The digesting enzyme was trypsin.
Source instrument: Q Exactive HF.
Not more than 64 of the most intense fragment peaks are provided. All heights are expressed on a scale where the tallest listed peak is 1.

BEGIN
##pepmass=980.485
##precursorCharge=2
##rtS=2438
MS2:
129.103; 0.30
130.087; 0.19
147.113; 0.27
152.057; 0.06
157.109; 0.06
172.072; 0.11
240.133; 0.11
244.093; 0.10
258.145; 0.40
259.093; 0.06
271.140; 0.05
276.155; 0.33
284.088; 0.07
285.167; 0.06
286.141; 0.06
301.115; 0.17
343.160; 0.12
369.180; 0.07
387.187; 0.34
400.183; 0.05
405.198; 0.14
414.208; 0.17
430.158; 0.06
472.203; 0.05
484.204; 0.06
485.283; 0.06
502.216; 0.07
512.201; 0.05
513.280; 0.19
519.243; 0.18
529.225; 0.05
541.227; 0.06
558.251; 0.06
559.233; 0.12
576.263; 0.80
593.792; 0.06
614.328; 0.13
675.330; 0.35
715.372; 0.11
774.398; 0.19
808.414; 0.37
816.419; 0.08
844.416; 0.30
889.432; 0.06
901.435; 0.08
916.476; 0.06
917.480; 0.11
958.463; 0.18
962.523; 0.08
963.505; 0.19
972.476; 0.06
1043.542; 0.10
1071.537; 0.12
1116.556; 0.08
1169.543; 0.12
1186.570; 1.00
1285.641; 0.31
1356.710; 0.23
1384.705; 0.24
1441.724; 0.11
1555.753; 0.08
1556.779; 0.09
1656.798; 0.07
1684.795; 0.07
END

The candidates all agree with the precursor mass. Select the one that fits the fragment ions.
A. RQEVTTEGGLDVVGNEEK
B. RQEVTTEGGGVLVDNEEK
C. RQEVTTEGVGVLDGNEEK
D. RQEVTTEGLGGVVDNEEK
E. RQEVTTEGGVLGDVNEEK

A

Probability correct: 99%
Matched peaks:
mz,ion
147.113,y(1)+
276.155,y(2)+
405.198,y(3)+
519.243,y(4)+
576.263,y(5)+
675.330,y(6)+
774.398,y(7)+
889.432,y(8)+
1116.556,y(11)+
285.167,b(2)+
414.208,b(3)+
513.280,b(4)+
614.328,b(5)+
715.372,b(6)+
844.416,b(7)+
901.435,b(8)+
958.463,b(9)+
1071.537,b(10)+
1186.570,b(11)+
593.792,b(11)++
1285.641,b(12)+
1384.705,b(13)+
1441.724,b(14)+
1555.753,b(15)+
1684.795,b(16)+
129.103,y(1)-H2O+
130.087,y(1)-NH3+
258.145,y(2)-H2O+
387.187,y(3)-H2O+
502.216,y(4)-NH3+
558.251,y(5)-H2O+
559.233,y(5)-NH3+
1169.543,b(11)-NH3+
485.283,a(4)+
816.419,a(7)+
1043.542,a(10)+
1356.710,a(13)+
172.072,GN internal
244.093,NE internal
259.093,EE internal
271.140,VGN internal
286.141,GLD internal
301.115,GNE internal
343.160,GGLD internal
400.183,VGNE internal
430.158,GNEE internal